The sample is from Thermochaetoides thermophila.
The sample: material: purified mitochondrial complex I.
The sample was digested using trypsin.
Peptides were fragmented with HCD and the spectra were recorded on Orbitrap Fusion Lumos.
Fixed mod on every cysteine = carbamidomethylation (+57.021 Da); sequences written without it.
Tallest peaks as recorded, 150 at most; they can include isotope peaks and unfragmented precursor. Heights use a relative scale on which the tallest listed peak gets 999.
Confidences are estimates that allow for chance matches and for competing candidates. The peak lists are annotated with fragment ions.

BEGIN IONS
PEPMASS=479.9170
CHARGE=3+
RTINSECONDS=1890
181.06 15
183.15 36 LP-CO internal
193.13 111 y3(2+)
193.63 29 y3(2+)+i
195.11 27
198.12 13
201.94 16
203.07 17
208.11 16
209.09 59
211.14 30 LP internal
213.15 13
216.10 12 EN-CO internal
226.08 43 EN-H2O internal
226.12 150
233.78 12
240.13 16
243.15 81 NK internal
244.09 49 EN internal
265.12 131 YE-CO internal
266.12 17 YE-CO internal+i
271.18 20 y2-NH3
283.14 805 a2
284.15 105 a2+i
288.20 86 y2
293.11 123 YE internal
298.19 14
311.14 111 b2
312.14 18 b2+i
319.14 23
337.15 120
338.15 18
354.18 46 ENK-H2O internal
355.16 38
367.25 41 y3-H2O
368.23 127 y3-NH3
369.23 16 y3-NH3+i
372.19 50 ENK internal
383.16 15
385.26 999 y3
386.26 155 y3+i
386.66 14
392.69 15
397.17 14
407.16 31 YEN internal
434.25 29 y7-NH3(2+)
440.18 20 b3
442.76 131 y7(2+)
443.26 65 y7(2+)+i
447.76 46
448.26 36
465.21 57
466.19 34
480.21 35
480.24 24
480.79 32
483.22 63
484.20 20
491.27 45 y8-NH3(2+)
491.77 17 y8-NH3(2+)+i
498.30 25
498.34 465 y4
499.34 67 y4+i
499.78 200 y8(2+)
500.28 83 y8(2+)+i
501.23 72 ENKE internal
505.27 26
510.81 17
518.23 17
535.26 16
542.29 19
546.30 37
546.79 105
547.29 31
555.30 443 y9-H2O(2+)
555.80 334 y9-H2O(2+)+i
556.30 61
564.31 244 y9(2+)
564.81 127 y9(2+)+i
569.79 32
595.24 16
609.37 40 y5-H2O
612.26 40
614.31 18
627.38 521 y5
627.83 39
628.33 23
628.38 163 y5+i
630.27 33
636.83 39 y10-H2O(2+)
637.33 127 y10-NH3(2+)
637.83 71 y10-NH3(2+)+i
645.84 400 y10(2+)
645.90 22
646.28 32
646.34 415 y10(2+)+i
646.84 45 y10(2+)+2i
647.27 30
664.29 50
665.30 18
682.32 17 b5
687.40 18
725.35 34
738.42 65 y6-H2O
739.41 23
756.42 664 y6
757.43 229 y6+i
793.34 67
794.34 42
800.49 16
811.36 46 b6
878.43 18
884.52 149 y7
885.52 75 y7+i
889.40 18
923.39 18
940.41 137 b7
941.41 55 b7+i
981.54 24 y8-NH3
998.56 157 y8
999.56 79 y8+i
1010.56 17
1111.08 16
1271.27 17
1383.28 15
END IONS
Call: FYENKEELPLR (99%)
Modifications: none | Chemical formula: C66H100N16O20 | Calculated monoisotopic mass: 1436.7300 Da | Matched intensity: 82% | From protein: NADH dehydrogenase [ubiquinone] 1 alpha subcomplex subunit (CTHT_0027690, G0S775) | Protein positions: 161-171 | Protein's organism: Chaetomium thermophilum | Order taken from the database: L10-R11